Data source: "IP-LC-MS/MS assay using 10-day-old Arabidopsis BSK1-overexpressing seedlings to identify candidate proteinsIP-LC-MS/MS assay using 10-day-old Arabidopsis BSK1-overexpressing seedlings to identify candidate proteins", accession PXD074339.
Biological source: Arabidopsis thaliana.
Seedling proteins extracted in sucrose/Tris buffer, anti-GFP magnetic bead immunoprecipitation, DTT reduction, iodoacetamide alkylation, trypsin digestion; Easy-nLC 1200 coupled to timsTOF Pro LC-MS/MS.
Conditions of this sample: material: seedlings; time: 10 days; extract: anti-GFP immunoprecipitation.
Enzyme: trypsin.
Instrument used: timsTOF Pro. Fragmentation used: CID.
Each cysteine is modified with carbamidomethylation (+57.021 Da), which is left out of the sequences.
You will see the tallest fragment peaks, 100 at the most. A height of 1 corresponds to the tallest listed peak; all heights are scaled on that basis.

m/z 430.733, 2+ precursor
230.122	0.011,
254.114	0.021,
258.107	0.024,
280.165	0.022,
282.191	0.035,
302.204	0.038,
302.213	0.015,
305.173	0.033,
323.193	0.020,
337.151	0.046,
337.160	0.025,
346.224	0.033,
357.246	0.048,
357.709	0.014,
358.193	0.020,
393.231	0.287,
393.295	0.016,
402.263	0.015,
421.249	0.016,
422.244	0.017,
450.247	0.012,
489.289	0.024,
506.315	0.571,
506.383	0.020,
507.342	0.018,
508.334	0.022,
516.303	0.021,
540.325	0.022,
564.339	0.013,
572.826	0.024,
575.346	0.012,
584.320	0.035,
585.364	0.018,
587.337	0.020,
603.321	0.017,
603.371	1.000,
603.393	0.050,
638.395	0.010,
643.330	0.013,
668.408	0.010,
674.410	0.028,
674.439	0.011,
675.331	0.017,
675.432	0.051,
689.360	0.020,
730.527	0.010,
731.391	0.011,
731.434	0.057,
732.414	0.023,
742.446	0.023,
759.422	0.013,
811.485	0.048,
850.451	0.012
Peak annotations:
- 393.231: y3 +AFR
- 506.315: y4 +L
- 603.371: y5 +P
- 674.410: y6 +A
- 731.434: y7 +G
- 489.289: y4-NH3
- 357.709: y7-NH3^2+
- 337.151: b4-H2O
- 450.247: b5-H2O
Call: EGAPLAFR [secure]
Theoretical neutral mass: 859.4552 Da | Explained intensity: 68% | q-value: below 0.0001 | Measured neutral mass: 859.451 Da | Stretches of unproven order: A6-R8